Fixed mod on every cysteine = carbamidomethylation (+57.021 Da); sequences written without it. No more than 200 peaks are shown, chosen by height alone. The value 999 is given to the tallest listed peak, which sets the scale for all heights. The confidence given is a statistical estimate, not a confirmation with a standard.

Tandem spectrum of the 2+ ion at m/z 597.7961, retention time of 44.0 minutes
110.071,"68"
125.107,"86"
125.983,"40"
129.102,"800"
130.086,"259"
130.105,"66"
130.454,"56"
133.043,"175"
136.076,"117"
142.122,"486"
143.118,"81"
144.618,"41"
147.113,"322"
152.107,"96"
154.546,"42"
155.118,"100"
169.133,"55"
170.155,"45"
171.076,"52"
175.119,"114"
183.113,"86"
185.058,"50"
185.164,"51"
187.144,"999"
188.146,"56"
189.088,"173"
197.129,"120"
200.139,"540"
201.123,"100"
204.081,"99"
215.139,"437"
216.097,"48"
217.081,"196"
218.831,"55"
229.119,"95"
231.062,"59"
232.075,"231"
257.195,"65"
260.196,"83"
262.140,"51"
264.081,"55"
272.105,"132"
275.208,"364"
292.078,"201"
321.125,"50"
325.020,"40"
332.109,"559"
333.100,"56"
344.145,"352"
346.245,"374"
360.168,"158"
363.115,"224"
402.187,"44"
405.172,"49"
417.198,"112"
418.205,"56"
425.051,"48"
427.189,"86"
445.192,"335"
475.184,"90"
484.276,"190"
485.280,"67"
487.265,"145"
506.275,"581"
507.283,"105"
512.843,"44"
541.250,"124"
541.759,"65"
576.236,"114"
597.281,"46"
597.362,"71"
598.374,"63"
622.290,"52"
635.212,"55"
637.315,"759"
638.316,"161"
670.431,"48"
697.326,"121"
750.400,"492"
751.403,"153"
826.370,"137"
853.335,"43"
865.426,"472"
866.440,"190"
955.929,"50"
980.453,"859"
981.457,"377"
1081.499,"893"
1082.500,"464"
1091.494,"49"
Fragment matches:
* 147.11 = y1+
* 275.21 = y2+
* 346.25 = y3+
* 506.28 = y4+
* 637.32 = y5+
* 750.40 = y6+
* 865.43 = y7+
* 980.45 = y8+
* 1081.50 = y9+
* 541.25 = y9++
* 215.14 = b2+
* 445.19 = b4+
* 129.10 = y1-H2O+
* 130.09 = y1-NH3+
* 257.20 = y2-H2O+
* 197.13 = b2-H2O+
* 187.14 = a2+
* 417.20 = a4+
* 189.09 = internal TD-CO
* 200.14 = internal AK
* 201.12 = internal DI-CO
* 204.08 = internal CA-CO
* 217.08 = internal TD
* 229.12 = internal DI
* 231.06 = internal DD
* 232.08 = internal CA
* 264.08 = internal MC-CO
* 292.08 = internal MC
* 332.11 = internal TDD
* 344.15 = internal DDI
* 360.17 = internal CAK
* 363.12 = internal MCA
* 475.18 = internal DDIM
* 133.04 = immonium C(cam)
* 130.11 = y1-H2O+ isotope
* 188.15 = a2+ isotope
* 418.21 = a4+ isotope
* 507.28 = y4+ isotope
* 638.32 = y5+ isotope
* 751.40 = y6+ isotope
* 981.46 = y8+ isotope
* 1082.50 = y9+ isotope
First choice: ITDDIMCAKK
Probability correct: 0.99
Next best: none found
Molecular formula: C49H87N13O17S2
Mass error: -0.7 ppm
Backbone bonds with an ion: 9 of 9
From protein: Alpha-lactalbumin (LALBA, P00709)
Location: 104-113
Residues the ladder does not order: none

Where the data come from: Species sampled: Homo sapiens. Frag. method: HCD.